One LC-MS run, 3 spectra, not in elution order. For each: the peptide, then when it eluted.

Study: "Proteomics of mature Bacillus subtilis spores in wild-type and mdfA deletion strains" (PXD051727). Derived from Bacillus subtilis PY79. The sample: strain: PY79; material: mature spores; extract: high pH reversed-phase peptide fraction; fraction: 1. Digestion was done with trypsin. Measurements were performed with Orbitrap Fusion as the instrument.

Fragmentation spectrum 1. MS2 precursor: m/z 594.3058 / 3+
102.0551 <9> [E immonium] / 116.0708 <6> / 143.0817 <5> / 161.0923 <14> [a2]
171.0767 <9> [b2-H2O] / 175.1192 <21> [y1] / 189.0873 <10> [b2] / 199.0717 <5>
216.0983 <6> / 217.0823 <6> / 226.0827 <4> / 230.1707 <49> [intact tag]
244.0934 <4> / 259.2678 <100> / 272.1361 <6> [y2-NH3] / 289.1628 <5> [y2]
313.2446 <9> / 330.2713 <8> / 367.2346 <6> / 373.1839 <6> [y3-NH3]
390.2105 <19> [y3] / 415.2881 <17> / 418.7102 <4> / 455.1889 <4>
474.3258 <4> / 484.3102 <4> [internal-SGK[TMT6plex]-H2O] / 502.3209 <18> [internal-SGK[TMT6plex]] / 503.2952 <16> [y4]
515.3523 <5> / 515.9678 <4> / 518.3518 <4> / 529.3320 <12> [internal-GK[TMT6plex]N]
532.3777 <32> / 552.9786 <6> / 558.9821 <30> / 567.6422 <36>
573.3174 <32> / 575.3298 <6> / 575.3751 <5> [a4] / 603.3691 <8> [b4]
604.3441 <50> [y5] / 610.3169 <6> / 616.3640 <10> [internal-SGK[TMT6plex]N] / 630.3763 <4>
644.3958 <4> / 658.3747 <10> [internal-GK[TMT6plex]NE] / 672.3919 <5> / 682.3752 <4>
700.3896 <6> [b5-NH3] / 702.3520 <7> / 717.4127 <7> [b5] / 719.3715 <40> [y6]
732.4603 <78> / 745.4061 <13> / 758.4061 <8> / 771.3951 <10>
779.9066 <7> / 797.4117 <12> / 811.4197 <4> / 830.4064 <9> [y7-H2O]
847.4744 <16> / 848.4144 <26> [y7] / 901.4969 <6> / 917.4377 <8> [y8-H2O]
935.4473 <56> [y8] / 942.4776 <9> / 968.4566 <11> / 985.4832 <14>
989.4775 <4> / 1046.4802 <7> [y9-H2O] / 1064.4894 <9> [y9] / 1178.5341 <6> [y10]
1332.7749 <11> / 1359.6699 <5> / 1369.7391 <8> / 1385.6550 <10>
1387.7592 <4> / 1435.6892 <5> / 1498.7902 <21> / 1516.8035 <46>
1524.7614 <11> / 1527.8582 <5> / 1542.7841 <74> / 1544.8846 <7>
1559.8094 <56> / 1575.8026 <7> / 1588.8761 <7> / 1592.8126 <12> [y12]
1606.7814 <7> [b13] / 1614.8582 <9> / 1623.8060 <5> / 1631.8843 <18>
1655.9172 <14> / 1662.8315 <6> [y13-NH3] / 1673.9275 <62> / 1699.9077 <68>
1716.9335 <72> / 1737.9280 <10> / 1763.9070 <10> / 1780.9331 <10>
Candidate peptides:
1) TSGK[TMT6plex]NESEDTLTNR	0.90
Retention time: 14.6 min

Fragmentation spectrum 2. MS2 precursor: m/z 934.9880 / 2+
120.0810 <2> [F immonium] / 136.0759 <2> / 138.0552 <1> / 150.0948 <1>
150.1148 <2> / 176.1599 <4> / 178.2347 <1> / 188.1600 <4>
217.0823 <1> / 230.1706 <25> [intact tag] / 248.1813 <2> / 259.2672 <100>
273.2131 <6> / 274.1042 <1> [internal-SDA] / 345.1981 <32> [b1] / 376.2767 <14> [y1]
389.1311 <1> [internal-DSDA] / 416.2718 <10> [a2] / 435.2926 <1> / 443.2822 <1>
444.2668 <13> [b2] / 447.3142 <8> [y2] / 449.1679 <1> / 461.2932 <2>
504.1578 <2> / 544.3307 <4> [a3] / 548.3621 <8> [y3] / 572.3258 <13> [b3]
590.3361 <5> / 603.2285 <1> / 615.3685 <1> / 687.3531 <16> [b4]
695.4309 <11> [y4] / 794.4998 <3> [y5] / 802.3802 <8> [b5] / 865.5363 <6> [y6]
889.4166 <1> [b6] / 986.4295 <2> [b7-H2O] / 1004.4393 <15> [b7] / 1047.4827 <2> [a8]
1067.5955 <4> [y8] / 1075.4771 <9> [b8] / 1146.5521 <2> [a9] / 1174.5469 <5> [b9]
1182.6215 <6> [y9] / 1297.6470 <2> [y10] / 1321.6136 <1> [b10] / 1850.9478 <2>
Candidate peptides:
1) [TMT6plex]-DVQN[Deamidated]DSDAVFTAK[TMT6plex]	0.99
Retention time: 50.2 min

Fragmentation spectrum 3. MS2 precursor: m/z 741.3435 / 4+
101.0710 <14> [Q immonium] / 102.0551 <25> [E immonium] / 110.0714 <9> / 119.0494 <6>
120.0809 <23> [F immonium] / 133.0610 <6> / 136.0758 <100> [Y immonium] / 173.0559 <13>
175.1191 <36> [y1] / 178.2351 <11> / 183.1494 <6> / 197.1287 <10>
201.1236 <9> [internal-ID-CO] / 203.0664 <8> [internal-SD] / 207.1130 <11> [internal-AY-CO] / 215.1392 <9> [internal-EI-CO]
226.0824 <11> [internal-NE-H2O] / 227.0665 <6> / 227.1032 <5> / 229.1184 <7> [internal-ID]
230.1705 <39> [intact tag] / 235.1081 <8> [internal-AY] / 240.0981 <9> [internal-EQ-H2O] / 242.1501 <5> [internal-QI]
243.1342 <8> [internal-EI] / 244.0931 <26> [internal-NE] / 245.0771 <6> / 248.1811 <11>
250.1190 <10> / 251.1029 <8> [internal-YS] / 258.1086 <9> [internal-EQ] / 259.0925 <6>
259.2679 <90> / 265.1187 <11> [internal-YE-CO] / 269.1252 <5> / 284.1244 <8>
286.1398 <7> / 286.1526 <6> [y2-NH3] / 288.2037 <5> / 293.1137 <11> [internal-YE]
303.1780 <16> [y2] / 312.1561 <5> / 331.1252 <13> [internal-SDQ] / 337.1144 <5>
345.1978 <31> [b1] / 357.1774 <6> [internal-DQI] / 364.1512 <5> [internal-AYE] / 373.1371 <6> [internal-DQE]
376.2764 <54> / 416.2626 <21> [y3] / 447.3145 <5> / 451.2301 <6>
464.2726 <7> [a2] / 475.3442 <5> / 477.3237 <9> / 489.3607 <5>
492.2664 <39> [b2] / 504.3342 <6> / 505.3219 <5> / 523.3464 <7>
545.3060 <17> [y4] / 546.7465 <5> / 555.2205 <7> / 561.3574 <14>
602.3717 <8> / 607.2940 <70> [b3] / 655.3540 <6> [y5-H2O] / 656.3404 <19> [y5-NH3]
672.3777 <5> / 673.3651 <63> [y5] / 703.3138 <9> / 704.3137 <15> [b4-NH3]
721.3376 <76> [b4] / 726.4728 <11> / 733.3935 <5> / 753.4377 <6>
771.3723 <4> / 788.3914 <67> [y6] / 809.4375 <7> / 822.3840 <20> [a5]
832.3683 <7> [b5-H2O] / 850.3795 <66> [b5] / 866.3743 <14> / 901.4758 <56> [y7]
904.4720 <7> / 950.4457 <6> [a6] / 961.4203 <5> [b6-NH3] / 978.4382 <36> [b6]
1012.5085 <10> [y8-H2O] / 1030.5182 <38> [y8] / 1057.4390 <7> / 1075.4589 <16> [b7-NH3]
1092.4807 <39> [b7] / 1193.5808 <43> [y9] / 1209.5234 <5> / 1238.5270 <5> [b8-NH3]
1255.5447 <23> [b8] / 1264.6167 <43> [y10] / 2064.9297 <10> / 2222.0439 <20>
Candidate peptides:
1) [TMT6plex]-DFN[Deamidated]NEQNYSDQIAYEIDQEIQR	0.95
Retention time: 89.0 min